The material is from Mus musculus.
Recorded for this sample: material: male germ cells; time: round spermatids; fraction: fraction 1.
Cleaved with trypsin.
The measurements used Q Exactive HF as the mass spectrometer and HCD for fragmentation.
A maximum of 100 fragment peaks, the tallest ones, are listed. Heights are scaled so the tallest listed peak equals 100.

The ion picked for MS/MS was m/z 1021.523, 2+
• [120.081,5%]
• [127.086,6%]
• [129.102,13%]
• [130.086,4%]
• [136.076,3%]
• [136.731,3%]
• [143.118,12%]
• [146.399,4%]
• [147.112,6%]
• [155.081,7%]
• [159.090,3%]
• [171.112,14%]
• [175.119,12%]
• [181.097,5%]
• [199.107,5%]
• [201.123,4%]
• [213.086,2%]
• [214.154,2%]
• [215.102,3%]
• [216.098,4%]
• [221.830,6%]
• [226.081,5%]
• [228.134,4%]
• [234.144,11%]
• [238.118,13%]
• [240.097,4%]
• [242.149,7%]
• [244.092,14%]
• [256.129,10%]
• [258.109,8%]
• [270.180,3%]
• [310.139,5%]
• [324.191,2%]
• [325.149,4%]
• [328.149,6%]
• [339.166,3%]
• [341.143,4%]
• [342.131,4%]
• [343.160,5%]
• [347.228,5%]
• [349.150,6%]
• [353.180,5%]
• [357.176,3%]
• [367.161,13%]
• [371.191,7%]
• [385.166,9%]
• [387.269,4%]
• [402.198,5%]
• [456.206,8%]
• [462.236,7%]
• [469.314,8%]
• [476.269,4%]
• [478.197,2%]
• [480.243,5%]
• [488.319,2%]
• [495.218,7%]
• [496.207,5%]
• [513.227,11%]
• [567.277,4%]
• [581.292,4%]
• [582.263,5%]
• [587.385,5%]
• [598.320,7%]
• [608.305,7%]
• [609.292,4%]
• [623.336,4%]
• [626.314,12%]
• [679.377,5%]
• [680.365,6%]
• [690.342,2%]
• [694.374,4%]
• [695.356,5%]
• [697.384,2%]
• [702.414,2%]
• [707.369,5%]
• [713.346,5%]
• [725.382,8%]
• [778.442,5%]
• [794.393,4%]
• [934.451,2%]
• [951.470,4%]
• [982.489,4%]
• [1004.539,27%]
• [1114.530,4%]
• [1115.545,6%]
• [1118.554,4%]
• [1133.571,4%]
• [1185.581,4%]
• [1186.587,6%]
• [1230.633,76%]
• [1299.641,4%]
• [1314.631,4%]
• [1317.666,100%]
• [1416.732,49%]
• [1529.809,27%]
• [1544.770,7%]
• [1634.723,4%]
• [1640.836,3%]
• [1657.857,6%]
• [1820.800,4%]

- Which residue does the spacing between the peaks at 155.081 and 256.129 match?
  gap=101.048; residue=threonine (T); residue mass=101.048

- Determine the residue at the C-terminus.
  Arginine, i.e. R.

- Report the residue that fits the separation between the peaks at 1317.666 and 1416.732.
  Gap 99.066: valine (V), residue mass 99.068.

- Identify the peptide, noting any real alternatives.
  GPTEQLVSPEPEVYEIVR, probability 0.99

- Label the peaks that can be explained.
  y11	1317.666
y10	1230.633
y12	1416.732
y13	1529.809
y8	1004.539
int. PT-CO	171.112
b3-H2O	238.118
b4-H2O	367.161
y1	175.119
b6	626.314
b5	513.227
b3	256.129
b4	385.166
int. PTEQ	456.206
b7	725.382
int. EQ	258.109
a6	598.320
int. EQL	371.191
b2	155.081
b5-H2O	495.218
b6-H2O	608.305
int. QL	242.149
y14	1657.857
a2	127.086
int. PTE	328.149
b5-NH3	496.207
y6	778.442
int. PTE-H2O	310.139
y5	679.377
int. EQL-H2O	353.180
int. PT	199.107
int. PT-H2O	181.097
b7-H2O	707.369
b6-NH3	609.292
int. EQ-H2O	240.097
y3	387.269
b8-H2O	794.393
y9	1133.571
y11-H2O	1299.641
a3	228.134
a4	357.176
Y immonium	136.076
y14-NH3	1640.836
a7	697.384
int. QL-CO	214.154